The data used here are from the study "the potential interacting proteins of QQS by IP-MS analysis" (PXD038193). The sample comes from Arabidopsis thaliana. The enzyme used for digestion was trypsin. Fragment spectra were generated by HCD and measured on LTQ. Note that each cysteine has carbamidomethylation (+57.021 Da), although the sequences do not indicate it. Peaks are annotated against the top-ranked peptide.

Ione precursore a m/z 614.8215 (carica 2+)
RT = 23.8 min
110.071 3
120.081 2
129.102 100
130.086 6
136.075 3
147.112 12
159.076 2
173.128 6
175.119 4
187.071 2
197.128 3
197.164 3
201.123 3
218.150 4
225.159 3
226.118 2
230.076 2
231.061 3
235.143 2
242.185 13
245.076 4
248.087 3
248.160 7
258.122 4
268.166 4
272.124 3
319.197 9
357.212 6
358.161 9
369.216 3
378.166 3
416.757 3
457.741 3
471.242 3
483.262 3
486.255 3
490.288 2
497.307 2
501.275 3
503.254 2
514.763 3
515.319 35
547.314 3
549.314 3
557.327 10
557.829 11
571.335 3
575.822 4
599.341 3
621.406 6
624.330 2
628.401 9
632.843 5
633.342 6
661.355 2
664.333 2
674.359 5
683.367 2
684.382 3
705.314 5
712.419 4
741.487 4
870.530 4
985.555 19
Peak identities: 147.112 is y1, 218.150 is y2, 664.333 is y6, 457.741 is y8++, 514.763 is y9++, 201.123 is b2, 129.102 is y1-H2O, 130.086 is y1-NH3, 173.128 is a2, 110.071 is Imm-H
Putative IDs:
1) SLNHIDSLMAK	0.80
Measured neutral mass: 1227.628 Da